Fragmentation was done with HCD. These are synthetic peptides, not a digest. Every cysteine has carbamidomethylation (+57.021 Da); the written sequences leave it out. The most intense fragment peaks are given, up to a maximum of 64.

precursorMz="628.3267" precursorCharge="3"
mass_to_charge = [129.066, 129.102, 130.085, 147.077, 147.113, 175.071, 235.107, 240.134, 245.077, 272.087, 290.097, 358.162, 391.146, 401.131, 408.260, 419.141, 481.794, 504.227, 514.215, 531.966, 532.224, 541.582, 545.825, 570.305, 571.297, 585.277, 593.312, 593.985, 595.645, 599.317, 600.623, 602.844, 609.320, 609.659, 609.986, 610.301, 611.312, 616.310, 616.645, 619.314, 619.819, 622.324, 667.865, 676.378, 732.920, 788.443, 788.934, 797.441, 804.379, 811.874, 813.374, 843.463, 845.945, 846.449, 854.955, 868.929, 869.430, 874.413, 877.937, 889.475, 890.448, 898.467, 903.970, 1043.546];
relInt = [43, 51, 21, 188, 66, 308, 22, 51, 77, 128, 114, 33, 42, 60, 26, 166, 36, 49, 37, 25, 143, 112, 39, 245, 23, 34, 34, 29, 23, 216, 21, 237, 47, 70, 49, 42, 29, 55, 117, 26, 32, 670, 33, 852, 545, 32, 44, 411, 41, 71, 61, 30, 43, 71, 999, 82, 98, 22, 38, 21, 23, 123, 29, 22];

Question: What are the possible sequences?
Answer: SSDELFNQFRKAAIEK (confidence 0.99)

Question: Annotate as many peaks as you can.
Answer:
y1-H2O	129.102
y1-NH3	130.085
a2	147.077
y1	147.113
b2	175.071
int. DE	245.077
b3-H2O	272.087
b3	290.097
int. DEL	358.162
a4	391.146
b4-H2O	401.131
y7++	408.260
b4	419.141
y8++	481.794
a5	504.227
b5-H2O	514.215
y13+++	531.966
b5	532.224
y9++	545.825
y14+++	570.305
y15+++	599.317
y10++	602.844
parent-H2O+++	622.324
y11-NH3++	667.865
y11++	676.378
y12++	732.920
y13-H2O++	788.443
y13-NH3++	788.934
y13++	797.441
y14-H2O++	845.945
y14-NH3++	846.449
y14++	854.955
b15++	868.929
b15++ isotope	869.430
y15-H2O++	889.475
y15++	898.467